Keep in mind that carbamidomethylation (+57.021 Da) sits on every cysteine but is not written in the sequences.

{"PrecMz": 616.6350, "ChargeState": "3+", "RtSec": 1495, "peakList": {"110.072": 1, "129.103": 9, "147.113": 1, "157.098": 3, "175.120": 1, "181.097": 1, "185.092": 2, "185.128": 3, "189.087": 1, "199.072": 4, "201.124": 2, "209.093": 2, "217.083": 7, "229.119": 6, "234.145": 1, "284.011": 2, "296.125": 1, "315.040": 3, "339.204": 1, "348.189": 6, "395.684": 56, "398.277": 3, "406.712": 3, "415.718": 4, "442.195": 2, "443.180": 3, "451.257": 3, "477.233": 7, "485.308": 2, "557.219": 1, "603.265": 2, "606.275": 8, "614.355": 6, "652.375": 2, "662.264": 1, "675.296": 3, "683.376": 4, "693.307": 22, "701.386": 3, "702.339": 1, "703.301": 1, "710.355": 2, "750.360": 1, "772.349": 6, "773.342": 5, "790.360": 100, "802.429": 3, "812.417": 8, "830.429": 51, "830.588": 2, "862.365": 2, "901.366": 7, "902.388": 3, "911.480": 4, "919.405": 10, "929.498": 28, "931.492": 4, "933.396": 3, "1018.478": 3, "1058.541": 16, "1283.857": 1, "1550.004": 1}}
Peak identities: 147.11 y1 | 234.15 y2 | 348.19 y3 | 477.23 y4 | 606.28 y5 | 693.31 y6 | 790.36 y7 | 395.68 y7²⁺ | 919.41 y8 | 1018.48 y9 | 398.28 b4 | 485.31 b5 | 614.36 b6 | 701.39 b7 | 830.43 b8 | 415.72 b8²⁺ | 929.50 b9 | 1058.54 b10 | 129.10 y1-H2O | 675.30 y6-H2O | 772.35 y7-H2O | 683.38 b7-H2O | 812.42 b8-H2O | 406.71 b8-H2O²⁺ | 911.48 b9-H2O | 802.43 a8 | 157.10 internal-VG | 185.09 internal-PS | 189.09 internal-SE-CO | 199.07 internal-SE-H2O | 201.12 internal-LS | 217.08 internal-SE | 229.12 internal-EV | 443.18 internal-EPSE | 557.22 internal-PSEEN
Candidate: KVGLSESEVEPSEENSK (0.99)
Elemental formula: C76H126N20O33 | Precursor error: +1.9 ppm | Explained intensity: 88% | Neutral mass: 1846.883 Da

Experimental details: The analysed material came from Homo sapiens. The spectra were recorded with HCD fragmentation.